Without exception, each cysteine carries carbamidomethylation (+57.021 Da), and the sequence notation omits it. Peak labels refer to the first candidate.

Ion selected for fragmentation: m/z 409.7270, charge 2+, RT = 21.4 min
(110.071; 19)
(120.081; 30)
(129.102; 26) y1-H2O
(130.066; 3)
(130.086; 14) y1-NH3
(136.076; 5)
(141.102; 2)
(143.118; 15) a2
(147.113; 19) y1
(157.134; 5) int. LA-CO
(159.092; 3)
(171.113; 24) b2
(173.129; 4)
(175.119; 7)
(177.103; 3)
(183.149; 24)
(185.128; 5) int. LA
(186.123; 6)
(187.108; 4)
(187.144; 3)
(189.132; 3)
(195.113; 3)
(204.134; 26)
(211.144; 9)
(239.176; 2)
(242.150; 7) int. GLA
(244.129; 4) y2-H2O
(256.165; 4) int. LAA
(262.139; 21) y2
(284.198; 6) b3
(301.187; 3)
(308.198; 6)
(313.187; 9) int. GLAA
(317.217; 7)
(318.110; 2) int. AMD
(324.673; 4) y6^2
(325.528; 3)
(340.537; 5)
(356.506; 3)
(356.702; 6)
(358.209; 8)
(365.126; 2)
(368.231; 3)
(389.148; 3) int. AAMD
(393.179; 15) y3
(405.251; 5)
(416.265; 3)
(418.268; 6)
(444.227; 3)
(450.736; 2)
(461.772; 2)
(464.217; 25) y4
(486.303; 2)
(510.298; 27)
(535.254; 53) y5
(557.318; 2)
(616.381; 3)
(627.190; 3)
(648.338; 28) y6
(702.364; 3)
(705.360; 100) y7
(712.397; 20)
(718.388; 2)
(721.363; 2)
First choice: LGLAAMDK
Probability: 0.99
Elemental formula: C35H63N9O11S; Mass error: +3.3 ppm; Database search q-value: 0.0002; Neutral mass: 817.439 Da

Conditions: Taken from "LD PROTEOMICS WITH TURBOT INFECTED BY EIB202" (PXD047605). Sample organism: Scophthalmus maximus. Experimental condition: material: liver lipid droplets; time: 48 hours post-injection; treatment: PBS injection (control). Digestion protease: trypsin. Recorded with HCD fragmentation (instrument: Q Exactive HF).